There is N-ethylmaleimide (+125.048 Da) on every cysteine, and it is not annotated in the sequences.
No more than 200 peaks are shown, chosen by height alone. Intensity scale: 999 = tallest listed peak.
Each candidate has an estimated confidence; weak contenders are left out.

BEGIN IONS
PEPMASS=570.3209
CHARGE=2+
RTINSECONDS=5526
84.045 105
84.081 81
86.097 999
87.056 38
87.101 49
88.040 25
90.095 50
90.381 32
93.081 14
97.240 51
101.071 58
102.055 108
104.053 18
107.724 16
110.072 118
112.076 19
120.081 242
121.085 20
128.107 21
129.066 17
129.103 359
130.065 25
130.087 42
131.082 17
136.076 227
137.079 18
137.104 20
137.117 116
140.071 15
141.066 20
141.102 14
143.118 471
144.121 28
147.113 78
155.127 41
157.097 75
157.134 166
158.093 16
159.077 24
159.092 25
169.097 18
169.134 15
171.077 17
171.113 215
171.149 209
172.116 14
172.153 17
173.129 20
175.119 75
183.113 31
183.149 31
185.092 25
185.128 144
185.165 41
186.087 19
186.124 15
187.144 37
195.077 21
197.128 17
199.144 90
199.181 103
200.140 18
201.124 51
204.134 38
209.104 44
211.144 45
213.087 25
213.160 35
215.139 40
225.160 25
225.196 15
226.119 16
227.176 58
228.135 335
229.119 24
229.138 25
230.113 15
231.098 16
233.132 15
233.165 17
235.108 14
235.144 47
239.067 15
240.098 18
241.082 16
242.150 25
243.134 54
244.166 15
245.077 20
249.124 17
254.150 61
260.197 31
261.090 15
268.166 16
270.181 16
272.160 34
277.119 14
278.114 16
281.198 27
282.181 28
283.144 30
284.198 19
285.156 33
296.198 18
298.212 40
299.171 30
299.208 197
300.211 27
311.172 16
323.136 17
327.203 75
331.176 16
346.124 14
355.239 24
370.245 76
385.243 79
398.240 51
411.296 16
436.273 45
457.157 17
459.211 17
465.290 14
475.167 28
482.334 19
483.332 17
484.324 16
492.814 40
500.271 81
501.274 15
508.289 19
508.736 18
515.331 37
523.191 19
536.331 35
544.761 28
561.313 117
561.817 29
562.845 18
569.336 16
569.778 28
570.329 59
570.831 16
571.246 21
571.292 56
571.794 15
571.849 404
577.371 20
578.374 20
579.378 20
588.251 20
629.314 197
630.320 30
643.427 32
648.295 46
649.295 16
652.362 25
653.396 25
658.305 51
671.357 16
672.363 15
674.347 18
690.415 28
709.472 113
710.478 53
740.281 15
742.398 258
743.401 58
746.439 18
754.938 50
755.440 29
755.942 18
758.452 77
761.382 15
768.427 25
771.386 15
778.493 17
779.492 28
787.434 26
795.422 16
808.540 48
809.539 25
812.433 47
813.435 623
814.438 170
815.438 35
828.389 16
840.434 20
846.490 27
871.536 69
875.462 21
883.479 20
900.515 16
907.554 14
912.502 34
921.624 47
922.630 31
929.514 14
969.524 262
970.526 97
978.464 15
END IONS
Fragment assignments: 185.128 = y1 +R(+10.01), 298.212 = y2 +L, 385.243 = y3 +S, 500.271 = y4 +D, 629.314 = y5 +E, 742.398 = y6 +L, 813.435 = y7 +A, 912.502 = y8 +V, 969.524 = y9 +G, 171.113 = b2 +GI, 228.135 = b3 +G, 327.203 = b4 +V, 398.240 = b5 +A, 795.422 = y7-H2O, 143.118 = a2, 200.140 = a3, 299.208 = a4, 370.245 = a5, 561.313 = prec-H2O^2, 129.103 = int GV-CO, 157.097 = int GV, 173.129 = int SL-CO, 183.113 = int SL-H2O, 201.124 = int SL, 215.139 = int LE-CO, 243.134 = int LE, 245.077 = int ED, 270.181 = int IGV, 284.198 = int VAL, 84.045 = imm E-H2O, 86.097 = imm L/I, 88.040 = imm D, 102.055 = imm E, 87.101 = imm L/I iso1, 144.121 = a2 iso1, 172.116 = b2 iso1, 229.138 = b3 iso1, 300.211 = a4 iso1, 501.274 = y4 iso1, 561.817 = prec-H2O^2 iso1, 630.320 = y5 iso1, 743.401 = y6 iso1, 814.438 = y7 iso1, 815.438 = y7 iso2, 970.526 = y9 iso1
Ranked matches: {"GIGVALEDSLR(+10.01)": "high, 99%"}
Chemical formula: C42[13C]6H84N10[15N]4O17; Error: +4.5 ppm; Bond coverage: 9 of 10; Protein: DNA primase large subunit (Prim2, Q9VPH2); Position in protein: 326-336; Organism: Drosophila melanogaster

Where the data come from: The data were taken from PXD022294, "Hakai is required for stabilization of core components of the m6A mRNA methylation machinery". Source organism: Drosophila melanogaster. Sample conditions: strain: S2R+; material: cells; silac mix: Hakai knockdown (heavy) vs lacZ control knockdown (light), forward. enzyme=trypsin. How were the spectra acquired? On Q Exactive Plus, using HCD.